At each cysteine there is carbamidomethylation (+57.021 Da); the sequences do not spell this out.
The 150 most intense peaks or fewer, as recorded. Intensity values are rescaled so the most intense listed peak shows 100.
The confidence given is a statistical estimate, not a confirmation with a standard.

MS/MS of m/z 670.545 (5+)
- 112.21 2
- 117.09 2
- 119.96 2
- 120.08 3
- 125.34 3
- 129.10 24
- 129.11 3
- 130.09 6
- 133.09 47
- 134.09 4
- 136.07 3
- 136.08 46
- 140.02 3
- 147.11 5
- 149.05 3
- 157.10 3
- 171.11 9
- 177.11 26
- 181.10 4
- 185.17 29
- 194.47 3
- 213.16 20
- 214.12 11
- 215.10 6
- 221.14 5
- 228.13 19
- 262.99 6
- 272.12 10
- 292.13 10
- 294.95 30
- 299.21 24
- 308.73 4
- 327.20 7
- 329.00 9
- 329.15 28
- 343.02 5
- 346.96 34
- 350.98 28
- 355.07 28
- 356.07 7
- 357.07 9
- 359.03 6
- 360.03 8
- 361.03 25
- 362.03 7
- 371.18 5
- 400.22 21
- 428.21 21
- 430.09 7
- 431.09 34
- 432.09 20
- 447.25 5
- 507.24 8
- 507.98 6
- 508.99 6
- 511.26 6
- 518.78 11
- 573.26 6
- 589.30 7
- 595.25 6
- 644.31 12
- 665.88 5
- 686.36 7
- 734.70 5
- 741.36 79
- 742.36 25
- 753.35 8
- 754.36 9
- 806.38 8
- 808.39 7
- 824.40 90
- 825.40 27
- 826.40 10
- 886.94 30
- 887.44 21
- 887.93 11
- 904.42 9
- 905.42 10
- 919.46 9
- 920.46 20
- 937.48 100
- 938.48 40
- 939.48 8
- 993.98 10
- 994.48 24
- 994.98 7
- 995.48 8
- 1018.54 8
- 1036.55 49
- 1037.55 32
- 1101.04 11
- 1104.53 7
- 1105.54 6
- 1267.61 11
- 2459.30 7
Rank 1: YQGYIGAALVLGGVDVTGPHLYSIYPHGSTDK
P(correct): 0.90
Modifications: none
Molecular formula: C154H230N38O46
Calculated mass: 3347.6826 Da
Matched intensity: 60%
Bond coverage: 14 of 31
Protein: Proteasome subunit beta type-7 (PSMB7, Q99436)
Location: 133-164
Precursor neutral mass: 3347.689 Da
Order taken from the database: Y1-Q2, G3-A7, L11-V14, D15-V16, T17-L21, S23-I24, G28-D31
Annotated peaks: 937.48: b9, 824.40: b8, 741.36: y7, 1036.55: b10, 136.08: imm(Y), 938.48: b9 iso1, 1037.55: b10 iso1, 886.94: y16^2+, 185.17: internal LV-CO, 329.15: internal GGVD, 825.40: b8 iso1, 742.36: y7 iso1, 129.10: y1-H2O, 887.44: y16^2+ iso1, 213.16: internal LV, 920.46: b9-NH3, 228.13: internal LGG, 644.31: y6, 887.93: y16^2+ iso2, 1267.61: y11, 214.12: internal GGV, 905.42: y8 iso1, 292.13: b2, 826.40: b8 iso2, 993.98: y18^2+, 272.12: internal GVD, 171.11: internal IG, 904.42: y8, 919.46: b9-H2O, 1018.54: b10-H2O, 806.38: b8-H2O, 507.24: y5, 939.48: b9 iso2, 753.35: b7, 327.20: internal VLGG, 1104.53: y10, 595.25: internal PHGSTD, 130.09: y1-NH3, 215.10: internal VD, 147.11: y1, 371.18: y7^2+, 157.10: internal GV

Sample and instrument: This one is from Homo sapiens. The digestion used trypsin. The fragments were produced by HCD.